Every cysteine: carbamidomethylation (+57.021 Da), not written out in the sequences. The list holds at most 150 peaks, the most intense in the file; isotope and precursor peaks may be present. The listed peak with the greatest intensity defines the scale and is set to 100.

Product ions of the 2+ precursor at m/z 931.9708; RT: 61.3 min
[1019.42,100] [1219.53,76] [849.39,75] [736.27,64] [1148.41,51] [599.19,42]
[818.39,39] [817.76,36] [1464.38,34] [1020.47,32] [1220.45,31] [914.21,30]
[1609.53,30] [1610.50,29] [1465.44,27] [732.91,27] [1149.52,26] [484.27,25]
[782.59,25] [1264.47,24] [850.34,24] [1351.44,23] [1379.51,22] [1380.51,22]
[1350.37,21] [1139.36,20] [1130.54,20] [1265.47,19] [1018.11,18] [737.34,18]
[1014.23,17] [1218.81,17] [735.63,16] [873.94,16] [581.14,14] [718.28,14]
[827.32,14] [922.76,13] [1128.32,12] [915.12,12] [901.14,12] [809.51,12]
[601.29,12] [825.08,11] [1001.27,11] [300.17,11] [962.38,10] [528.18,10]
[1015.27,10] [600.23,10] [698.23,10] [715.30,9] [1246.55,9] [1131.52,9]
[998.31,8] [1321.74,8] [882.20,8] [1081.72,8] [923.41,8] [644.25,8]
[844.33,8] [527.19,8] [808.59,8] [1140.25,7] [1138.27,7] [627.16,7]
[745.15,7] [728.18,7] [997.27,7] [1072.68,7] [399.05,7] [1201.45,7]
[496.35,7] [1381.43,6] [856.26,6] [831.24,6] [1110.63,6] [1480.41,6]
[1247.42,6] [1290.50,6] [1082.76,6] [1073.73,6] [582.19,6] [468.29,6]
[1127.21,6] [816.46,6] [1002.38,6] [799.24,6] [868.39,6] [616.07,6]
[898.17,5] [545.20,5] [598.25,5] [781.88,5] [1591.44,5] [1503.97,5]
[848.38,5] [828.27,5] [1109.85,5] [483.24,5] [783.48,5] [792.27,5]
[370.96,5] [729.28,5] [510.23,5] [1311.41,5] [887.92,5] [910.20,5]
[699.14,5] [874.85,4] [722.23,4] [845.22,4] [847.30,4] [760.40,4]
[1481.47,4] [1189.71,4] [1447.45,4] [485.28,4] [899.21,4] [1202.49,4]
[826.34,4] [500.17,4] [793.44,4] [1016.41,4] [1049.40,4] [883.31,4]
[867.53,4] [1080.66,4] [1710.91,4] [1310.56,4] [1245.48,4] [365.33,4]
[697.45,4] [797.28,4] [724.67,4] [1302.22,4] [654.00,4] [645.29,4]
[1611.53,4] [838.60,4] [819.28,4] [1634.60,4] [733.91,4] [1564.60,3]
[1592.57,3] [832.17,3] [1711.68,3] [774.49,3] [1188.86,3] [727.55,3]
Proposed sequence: VEAVNMAEGIIHDTETK(+6.02) (99%)
Modified residues: a heavy SILAC label on K17; Chemical formula: C72[13C]6H129N21O29S; Error: +4.5 ppm; Matched intensity: 57%; Bonds covered: 12 of 16; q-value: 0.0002; Protein match: Stress-70 protein, mitochondrial (Hspa9, P38647); Measured neutral mass: 1861.927 Da
Fragment annotation:
ion	m/z
y9	1019.42
y11	1219.53
y7	849.39
y6	736.27
y10	1148.41
y5	599.19
y15^2	818.39
y9 13C	1020.47
y11 13C	1220.45
b15	1609.53
b15 13C	1610.50
y13^2	732.91
y10 13C	1149.52
y4	484.27
b12	1264.47
y7 13C	850.34
b13	1379.51
b13 13C	1380.51
y10-H2O	1130.54
b12 13C	1265.47
y6 13C	737.34
b10	1014.23
y5-H2O	581.14
y6-H2O	718.28
b8-NH3	827.32
precursor-H2O^2	922.76
b9	901.14
y11-H2O^2	601.29
b3	300.17
y8	962.38
b10 13C	1015.27
y5 13C	600.23
b7-NH3	698.23
b7	715.30
b12-H2O	1246.55
y10-H2O 13C	1131.52
b6	644.25
b8	844.33
b6-NH3	627.16
b10-NH3	997.27
b4	399.05
y11-H2O	1201.45
b8-NH3 13C	828.27
b7-NH3 13C	699.14
b8 13C	845.22
b8-H2O	826.34
b6 13C	645.29
y15	1634.60

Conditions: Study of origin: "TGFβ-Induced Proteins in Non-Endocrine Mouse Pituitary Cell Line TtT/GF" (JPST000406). Species sampled: Mus musculus. Digested with trypsin. Instrument = LTQ Orbitrap. Expect fragment mass errors of up to 0.5 m/z.